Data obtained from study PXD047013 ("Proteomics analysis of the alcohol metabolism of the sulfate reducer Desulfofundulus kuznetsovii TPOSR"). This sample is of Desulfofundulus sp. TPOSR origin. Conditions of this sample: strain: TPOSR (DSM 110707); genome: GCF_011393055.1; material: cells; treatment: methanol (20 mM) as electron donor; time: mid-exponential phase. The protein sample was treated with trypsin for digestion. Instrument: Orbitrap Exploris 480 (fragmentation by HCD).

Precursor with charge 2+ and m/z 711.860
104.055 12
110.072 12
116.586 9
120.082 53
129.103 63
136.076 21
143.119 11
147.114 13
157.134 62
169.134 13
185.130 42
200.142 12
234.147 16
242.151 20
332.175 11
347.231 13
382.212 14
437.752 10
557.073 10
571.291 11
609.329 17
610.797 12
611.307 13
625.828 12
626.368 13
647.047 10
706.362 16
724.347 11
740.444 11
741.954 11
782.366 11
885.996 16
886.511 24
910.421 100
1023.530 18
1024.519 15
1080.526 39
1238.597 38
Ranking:
* ALGTGIGEDFDLSK (70%)
* ALGTGIGEDFDISK (20%)
Precursor neutral mass: 1421.705 Da
Fragment annotation, assuming the first: 120.082: immonium F, 129.103: y1-H2O+, 147.114: y1+, 157.134: a2+, 185.130: b2+, 234.147: y2+, 242.151: b3+, 347.231: y3+, 382.212: b5-H2O+, 609.329: y5+, 610.797: y12-H2O++, 910.421: y8+, 1080.526: y10+, 1238.597: y12+